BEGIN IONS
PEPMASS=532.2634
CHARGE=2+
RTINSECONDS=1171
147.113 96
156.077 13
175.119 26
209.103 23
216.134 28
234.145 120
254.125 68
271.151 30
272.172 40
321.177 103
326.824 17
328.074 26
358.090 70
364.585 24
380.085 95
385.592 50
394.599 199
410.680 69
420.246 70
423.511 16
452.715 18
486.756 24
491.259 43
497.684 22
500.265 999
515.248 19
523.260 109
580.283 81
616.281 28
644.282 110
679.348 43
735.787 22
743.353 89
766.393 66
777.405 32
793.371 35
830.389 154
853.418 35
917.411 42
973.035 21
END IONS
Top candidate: NRPM(ox)EVSSK, probability 0.99
PTMs: oxidation on M4
Precursor error: -0.5 ppm
Explained intensity: 70%
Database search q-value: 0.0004
Assigned peaks:
ion	m/z
precursor-CH4SO^2	500.265
b7	830.389
y2	234.145
b5	644.282
precursor-H2O^2	523.260
y3	321.177
y1	147.113
b6	743.353
b5-CH4SO	580.283
y4	420.246
b2-NH3	254.125
b6-CH4SO	679.348
b8	917.411
y7	793.371
b8-CH4SO	853.418
b2	271.151
y2-H2O	216.134

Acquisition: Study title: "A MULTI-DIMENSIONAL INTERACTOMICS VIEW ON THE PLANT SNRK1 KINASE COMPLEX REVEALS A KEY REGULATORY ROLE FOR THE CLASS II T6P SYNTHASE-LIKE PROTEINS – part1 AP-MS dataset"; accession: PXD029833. Organism: Arabidopsis thaliana. Digestion: trypsin.